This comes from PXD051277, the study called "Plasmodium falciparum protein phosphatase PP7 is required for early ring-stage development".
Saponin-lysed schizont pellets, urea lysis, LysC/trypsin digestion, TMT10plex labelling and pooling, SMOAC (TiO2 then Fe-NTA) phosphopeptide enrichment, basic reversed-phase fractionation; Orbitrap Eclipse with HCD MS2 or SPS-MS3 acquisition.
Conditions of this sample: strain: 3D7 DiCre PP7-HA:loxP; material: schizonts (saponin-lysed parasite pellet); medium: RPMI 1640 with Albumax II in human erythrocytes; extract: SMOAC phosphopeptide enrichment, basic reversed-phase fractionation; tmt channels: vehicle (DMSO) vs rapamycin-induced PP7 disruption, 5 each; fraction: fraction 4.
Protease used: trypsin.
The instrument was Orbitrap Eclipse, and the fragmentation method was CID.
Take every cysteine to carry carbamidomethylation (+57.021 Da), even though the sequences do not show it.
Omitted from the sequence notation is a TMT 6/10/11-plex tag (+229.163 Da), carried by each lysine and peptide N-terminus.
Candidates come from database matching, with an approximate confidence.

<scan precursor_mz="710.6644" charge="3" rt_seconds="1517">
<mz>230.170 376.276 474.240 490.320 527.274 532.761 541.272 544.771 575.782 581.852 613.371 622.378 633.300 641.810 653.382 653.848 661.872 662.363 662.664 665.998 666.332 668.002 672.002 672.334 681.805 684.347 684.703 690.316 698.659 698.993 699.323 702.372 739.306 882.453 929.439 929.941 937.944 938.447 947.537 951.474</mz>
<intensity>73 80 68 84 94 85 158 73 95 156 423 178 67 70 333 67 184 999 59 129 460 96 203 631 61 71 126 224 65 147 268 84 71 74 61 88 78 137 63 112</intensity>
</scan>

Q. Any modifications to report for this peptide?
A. Yes: phosphorylation on S8.

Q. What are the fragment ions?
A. y_1 +K = 376.276; y_2 +N = 490.320; y_3 +Y = 653.382; y_5 +ND = 882.453; b_7^2 = 541.272; b_10^2 +S(ph)ND = 739.306; y_6-H3PO4 = 951.474; y_7-H3PO4^2 = 544.771; b_7-NH3^2 = 532.761; b_8-H3PO4^2 = 575.782; b_10-H3PO4^2 = 690.316; cleaved tag = 230.170

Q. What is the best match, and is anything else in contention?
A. RENNSNHS(ph)NDYNK
How sure: 99%

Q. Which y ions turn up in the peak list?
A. y1, y2, y3 and y5.